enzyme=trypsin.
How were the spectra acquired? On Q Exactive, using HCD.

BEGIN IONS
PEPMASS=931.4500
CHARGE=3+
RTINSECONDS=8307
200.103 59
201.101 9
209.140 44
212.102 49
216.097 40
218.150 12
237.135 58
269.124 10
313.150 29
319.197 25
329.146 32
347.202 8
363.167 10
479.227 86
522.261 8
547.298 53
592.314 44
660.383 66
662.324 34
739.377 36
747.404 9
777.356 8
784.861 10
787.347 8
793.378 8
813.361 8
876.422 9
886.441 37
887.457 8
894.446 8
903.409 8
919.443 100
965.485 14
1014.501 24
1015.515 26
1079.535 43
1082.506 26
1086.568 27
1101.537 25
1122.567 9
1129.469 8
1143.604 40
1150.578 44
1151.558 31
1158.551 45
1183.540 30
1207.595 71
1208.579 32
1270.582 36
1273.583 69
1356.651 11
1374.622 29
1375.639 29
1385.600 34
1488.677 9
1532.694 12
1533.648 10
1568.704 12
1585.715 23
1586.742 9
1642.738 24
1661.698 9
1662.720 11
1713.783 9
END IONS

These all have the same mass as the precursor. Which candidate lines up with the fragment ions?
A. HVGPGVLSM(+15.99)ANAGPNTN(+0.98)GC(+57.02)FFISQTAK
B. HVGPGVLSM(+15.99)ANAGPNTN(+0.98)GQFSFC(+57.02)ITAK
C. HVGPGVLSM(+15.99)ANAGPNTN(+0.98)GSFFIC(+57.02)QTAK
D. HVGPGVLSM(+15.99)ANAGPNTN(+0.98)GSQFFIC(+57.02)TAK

D.

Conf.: good
Fragment ions: y4 (479.227); b13 (1207.595); y11 (1273.583); b7 (660.383); b2 (237.135); b6 (547.298); PN internal (212.102); y10 (1158.551); b12 (1150.578); y5 (592.314); a2 (209.140); b11 (1079.535); NT internal (216.097); y7 (886.441); y6 (739.377); PNT internal (313.150); y12 (1374.622); b12-64 (1086.568); y3 (319.197); y9 (1101.537); y8 (1014.501); y15 (1642.738); y14 (1585.715); b10 (965.485); y2 (218.150); y14-17 (1568.704); y12-18 (1356.651); GPN internal (269.124); y14-17^2 (784.861); SQF internal (363.167); y16 (1713.783); a12 (1122.567); y13 (1488.677); b8 (747.404); y14^2 (793.378); y15-17^2 (813.361); b9 (894.446)